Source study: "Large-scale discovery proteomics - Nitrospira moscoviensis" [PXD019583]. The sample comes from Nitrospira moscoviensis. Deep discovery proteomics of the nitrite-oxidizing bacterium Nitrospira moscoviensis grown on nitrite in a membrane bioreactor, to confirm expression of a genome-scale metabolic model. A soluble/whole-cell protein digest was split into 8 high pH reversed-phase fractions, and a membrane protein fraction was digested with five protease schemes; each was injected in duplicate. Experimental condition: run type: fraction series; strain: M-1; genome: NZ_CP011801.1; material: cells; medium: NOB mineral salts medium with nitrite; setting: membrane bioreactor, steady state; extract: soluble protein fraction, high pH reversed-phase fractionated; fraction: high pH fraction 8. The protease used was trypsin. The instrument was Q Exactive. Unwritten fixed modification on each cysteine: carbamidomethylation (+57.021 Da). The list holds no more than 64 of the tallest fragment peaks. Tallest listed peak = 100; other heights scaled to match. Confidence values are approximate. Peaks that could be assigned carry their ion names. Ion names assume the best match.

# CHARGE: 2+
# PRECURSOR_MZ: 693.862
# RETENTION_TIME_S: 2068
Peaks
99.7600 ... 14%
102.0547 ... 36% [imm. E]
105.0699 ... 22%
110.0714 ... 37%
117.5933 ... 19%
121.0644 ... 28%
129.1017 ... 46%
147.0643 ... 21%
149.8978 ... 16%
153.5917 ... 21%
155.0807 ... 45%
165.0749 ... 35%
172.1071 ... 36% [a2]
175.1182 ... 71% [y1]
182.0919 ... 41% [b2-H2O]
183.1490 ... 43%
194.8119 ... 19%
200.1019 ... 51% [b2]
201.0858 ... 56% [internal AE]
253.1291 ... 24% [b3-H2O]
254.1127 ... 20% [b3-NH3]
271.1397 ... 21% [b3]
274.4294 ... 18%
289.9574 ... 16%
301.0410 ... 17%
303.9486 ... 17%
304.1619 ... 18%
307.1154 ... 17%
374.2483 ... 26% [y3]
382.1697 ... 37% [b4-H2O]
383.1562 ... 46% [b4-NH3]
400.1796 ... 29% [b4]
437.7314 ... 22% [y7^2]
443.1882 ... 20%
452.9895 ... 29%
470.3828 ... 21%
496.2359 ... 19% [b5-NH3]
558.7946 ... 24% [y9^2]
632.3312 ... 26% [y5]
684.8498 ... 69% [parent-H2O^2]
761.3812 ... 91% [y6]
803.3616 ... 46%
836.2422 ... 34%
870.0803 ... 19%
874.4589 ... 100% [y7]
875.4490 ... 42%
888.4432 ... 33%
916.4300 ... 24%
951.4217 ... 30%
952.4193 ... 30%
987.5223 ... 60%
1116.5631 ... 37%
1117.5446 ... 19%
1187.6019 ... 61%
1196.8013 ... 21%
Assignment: QAAEILEEEAKR
Conf.: confident, 99%
Modified residues: none
Molecular formula: C58H99N17O22
Calculated mass: 1385.7151 Da
Explained intensity: 46%
Backbone bonds with an ion: 8 of 11
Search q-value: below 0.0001
Protein: Small ribosomal subunit protein uS2 (rpsB, A0A0K2GB56)
Protein positions: 75-86
Organism: Nitrospira moscoviensis
Measured neutral mass: 1385.709 Da